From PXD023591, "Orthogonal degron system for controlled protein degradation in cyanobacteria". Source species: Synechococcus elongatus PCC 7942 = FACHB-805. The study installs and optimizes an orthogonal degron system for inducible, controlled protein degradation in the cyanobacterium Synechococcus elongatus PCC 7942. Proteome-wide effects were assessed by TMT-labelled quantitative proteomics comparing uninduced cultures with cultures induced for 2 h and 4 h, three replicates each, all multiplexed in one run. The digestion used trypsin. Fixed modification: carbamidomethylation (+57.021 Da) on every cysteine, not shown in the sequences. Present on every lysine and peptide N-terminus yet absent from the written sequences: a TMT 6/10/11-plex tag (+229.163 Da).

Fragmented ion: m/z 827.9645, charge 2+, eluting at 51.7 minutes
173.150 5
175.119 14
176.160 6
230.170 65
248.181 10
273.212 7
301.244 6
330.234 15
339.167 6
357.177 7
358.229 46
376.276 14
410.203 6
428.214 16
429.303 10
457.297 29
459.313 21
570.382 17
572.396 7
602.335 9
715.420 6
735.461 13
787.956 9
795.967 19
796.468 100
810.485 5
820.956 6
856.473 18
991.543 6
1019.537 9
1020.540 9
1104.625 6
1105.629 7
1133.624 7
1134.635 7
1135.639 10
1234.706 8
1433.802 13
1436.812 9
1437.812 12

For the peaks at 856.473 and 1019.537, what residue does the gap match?
A gap of 163.064 fits tyrosine (Y), residue mass 163.063.

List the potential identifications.
QVLGNDYIM(ox)K
Match confidence: 99%

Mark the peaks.
cleaved tag (230.170); a1 (330.234); b1 (358.229); y1 (376.276); a2 (429.303); b2 (457.297); y2-CH4SO (459.313); b3 (570.382); y3-CH4SO (572.396); y4-CH4SO (735.461); precursor-CH4SO 2+ (795.967); b6 (856.473); a7 (991.543); b7 (1019.537); b7 M+1 (1020.540); y8-CH4SO (1134.635)

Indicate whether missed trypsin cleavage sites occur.
Missed cleavages: none.

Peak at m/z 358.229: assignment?
m/z 358.229 corresponds to b1, i.e. the first residue (Q), charge 1+.

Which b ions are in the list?
b1, b2, b3, b6 and b7.